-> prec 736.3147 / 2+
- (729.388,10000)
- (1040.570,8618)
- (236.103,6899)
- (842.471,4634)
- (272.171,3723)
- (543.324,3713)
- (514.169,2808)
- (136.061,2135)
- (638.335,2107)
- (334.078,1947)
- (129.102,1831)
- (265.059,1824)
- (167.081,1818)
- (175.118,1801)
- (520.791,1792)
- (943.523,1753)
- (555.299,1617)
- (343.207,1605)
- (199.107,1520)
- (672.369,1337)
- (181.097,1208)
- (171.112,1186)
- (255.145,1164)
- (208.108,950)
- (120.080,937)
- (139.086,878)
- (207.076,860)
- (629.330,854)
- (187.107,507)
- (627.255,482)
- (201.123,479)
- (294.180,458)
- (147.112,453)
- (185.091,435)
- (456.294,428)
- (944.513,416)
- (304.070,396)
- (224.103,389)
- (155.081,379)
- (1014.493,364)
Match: S[Phospho]PS[Phospho]PTLGESLAPR (prob. 0.99)
Modifications: phosphorylation on S1 and phosphorylation on S3
Calculated mass: 1470.6157 Da
Precursor error: -0.6 ppm
Share of listed intensity explained: 68%
Bond coverage: 11 of 12
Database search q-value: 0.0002
Source protein: Pleckstrin homology-like domain family B member 1 (Phldb1, Q6PDH0)
Protein positions: 520-532
Organism: Mus musculus
Precursor neutral mass: 1470.615 Da
Residues whose order the peaks leave open: S1-P2
Fragment annotation: 167.08 (b2-H3PO4), 171.11 (int(LG)), 175.12 (y1), 181.10 (int(PT-H2O)), 199.11 (int(PT)), 201.12 (int(SL)), 255.15 (y2-NH3), 265.06 (b2), 272.17 (y2), 334.08 (b3-H3PO4), 343.21 (y3), 456.29 (y4), 520.79 (y10 2+), 543.32 (y5), 555.30 (y11-H3PO4 2+), 672.37 (y6), 729.39 (y7), 842.47 (y8), 943.52 (y9), 1040.57 (y10)

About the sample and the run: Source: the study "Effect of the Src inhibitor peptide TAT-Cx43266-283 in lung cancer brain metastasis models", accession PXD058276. Biological source: Mus musculus. The sample: extract: phosphopeptides (titanium dioxide enrichment). The protease used was trypsin. The experiment used Q Exactive as its mass spectrometer.